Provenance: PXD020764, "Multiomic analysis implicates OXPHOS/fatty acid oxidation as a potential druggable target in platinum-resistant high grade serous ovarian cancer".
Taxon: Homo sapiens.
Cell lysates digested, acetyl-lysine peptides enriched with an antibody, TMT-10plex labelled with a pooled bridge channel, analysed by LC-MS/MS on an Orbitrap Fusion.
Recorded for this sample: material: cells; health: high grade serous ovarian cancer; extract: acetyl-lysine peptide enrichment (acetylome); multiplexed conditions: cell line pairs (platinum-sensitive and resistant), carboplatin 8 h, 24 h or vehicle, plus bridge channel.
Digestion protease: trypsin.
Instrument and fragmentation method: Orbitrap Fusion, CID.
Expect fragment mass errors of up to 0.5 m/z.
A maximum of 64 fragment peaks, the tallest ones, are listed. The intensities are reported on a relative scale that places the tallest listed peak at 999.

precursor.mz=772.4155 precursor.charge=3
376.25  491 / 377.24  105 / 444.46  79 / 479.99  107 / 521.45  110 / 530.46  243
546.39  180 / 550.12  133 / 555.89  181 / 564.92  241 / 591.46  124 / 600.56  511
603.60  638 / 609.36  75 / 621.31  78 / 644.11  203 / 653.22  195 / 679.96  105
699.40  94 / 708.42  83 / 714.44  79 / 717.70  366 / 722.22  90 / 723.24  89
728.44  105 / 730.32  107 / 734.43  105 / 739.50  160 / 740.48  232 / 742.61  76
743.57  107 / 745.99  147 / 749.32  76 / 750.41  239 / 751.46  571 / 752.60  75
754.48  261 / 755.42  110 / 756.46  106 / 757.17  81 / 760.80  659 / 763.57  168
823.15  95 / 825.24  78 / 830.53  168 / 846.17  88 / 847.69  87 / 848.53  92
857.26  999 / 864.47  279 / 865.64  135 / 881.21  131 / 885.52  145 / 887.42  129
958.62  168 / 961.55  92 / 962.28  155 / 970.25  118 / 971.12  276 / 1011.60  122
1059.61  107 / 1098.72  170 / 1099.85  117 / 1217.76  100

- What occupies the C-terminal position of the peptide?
  The residue is lysine (K).

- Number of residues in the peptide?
  Peptide length = 18 residues.

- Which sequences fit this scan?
  (+229.16)-TDPSSLGATSASFNFGK(+42.01)K(+229.16)
Match probability: 0.99

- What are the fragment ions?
  857.26 (b15^2+), 603.60 (y3), 600.56 (b11-H2O^2+), 376.25 (y1), 717.70 (b13-H2O^2+ or b5), 864.47 (y5), 530.46 (b9^2+), 750.41 (y4), 644.11 (b12-H2O^2+), 653.22 (b12^2+), 546.39 (y2), 1098.72 (y7), 958.62 (b8), 830.53 (b6), 885.52 (b16^2+), 865.64 (y5 13C), 550.12 (y7^2+), 887.42 (b7 or y15^2+), 1011.60 (y6), 1099.85 (y7 13C), 521.45 (b9-H2O^2+), 743.57 (y12^2+), 1059.61 (b9), 377.24 (y1 13C), 1217.76 (b11), 699.40 (b5-H2O), 444.46 (b7^2+), 609.36 (b11^2+)

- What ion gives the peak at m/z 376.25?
  That peak, m/z 376.25, is y1: the last residue (K), charge 1+.

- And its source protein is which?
  Nuclear pore complex protein Nup50 (NUP50, Q9UKX7), residues 259 to 276.

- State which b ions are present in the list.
  b6, b7, b8, b9, b11, b12, b15 and b16.

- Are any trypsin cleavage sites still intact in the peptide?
  Zero.